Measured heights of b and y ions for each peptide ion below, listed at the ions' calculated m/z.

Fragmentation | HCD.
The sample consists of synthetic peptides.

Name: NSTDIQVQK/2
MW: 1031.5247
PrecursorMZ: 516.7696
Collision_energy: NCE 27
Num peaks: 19
147.113 18 y1
202.082 47 b2
275.171 17 y2
303.130 3 b3
308.195 1 y5(2+)
365.708 1 y6(2+)
374.240 21 y3
416.232 5 y7(2+)
418.157 10 b4
459.748 5 y8(2+)
502.298 31 y4
531.241 3 b5
615.382 30 y5
659.299 2 b6
730.409 73 y6
758.368 3 b7
831.457 100 y7
886.427 1 b8
918.489 16 y8

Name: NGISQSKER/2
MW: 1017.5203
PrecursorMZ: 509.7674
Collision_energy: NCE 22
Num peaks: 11
172.072 10 b2
175.119 8 y1
285.156 27 b3
367.693 17 y6(2+)
424.235 9 y7(2+)
452.746 12 y8(2+)
500.246 6 b5
519.289 8 y4
647.347 6 y5
734.379 100 y6
844.416 5 b8

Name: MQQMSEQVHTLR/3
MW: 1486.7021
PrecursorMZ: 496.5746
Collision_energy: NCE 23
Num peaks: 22
175.119 2 y1
260.106 49 b2
263.658 2 y4(2+)
288.203 1 y2
313.193 1 y5(2+)
377.222 2 y6(2+)
388.165 10 b3
389.251 6 y3
441.743 4 y7(2+)
485.259 22 y8(2+)
519.205 2 b4
526.310 10 y4
550.237 1 b9(2+)
550.779 41 y9(2+)
614.809 100 y10(2+)
625.378 3 y5
678.838 21 y11(2+)
753.437 2 y6
863.339 1 b7
882.479 1 y7
969.511 5 y8
1100.552 1 y9

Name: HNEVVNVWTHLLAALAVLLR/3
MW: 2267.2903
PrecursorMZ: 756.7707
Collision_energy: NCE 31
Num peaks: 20
175.119 42 y1
252.109 13 b2
381.152 7 b3
571.393 9 y5
608.797 47 b10(2+)
665.339 54 b11(2+)
684.477 10 y6
721.881 26 b12(2+)
755.514 37 y7
792.400 15 b7
792.918 14 b14(2+)
826.551 59 y8
895.046 10 y16(2+)
939.635 100 y9
978.479 9 b8
1009.102 25 y18(2+)
1052.719 36 y10
1066.123 30 y19(2+)
1079.527 14 b9
1290.826 9 y12